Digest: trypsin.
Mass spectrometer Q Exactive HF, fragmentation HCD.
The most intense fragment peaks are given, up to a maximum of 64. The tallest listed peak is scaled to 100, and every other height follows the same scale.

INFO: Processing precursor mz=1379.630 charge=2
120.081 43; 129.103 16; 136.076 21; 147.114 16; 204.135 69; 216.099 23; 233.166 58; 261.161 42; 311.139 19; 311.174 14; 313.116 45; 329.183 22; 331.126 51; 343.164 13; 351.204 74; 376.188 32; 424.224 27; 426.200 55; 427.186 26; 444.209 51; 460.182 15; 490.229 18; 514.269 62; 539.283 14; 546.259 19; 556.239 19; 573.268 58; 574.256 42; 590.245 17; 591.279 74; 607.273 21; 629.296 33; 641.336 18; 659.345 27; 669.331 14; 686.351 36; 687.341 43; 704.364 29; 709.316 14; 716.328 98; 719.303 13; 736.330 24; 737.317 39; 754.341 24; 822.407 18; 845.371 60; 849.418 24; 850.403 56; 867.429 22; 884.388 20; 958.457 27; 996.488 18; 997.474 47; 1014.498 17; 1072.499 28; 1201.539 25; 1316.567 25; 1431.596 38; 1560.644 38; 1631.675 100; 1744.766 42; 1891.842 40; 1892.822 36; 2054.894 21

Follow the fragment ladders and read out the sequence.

With m/z 1379.630 and charge 2+, the precursor has a neutral mass of 2757.245 Da.

Take water plus a proton (19.018) as the start and read the y series from the C-terminus:
y1 147.114: +128.096 = K
y2 204.135: +57.021 = G
y3 351.204: +147.069 = F
y4 514.269: +163.065 = Y
y5 629.296: +115.027 = D
y6 716.328: +87.032 = S
y7 845.371: +129.043 = E
y8 958.457: +113.086 = L/I
y9 1072.499: +114.042 = N
y10 1201.539: +129.040 = E
y11 1316.567: +115.028 = D
y12 1431.596: +115.029 = D
y13 1560.644: +129.048 = E
y14 1631.675: +71.031 = A
y15 1744.766: +113.091 = L/I
y16 1891.842: +147.076 = F
y17 2054.894: +163.052 = Y
The last y ion falls 703.36 short of MH+, which corresponds to unidentified residues

With a proton (1.007) as the starting point, the b ladder from the N-terminus reads:
b2 261.161: +260.154 = a gap consistent with F + L/I
b3 376.188: +115.027 = D
b4 490.229: +114.041 = N
b5 591.279: +101.050 = T
b6 704.364: +113.085 = L/I
b7 867.429: +163.065 = Y
b8 1014.498: +147.069 = F

From these steps alone: {260.154}DNTLYFLAEDDENLESDYFGK. Any L could be I.

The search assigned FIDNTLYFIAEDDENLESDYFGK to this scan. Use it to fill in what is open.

260.154 = FI (calculated 260.152)
Peptide mass: 2757.233 Da (calculated).

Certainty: near certain, 99%
Fragment annotation:
m/z 1631.675: y14
m/z 716.328: y6
m/z 591.279: b5
m/z 351.204: y3
m/z 204.135: y2
m/z 514.269: y4
m/z 845.371: y7
m/z 233.166: a2
m/z 573.268: b5-18
m/z 850.403: b7-17
m/z 444.209: int(IDNT)
m/z 331.126: int(DNT)
m/z 997.474: b8-17
m/z 313.116: int(DNT-18)
m/z 120.081: imm. F
m/z 687.341: b6-17
m/z 1744.766: y15
m/z 261.161: b2
m/z 574.256: b5-17
m/z 1891.842: y16
m/z 1560.644: y13
m/z 1431.596: y12
m/z 686.351: b6-18
m/z 629.296: y5
m/z 376.188: b3
m/z 704.364: b6
m/z 1072.499: y9
m/z 424.224: int(LYF)
m/z 958.457: y8
m/z 1316.567: y11
m/z 1201.539: y10
m/z 849.418: b7-18
m/z 216.099: int(NT)
m/z 329.183: int(NTL)
m/z 867.429: b7
m/z 2054.894: y17
m/z 136.076: imm. Y
m/z 311.139: int(YF)
m/z 996.488: b8-18
m/z 490.229: b4
m/z 1014.498: b8
m/z 129.103: y1-18
m/z 147.114: y1
m/z 311.174: int(NTL-18)
m/z 343.164: int(IDN)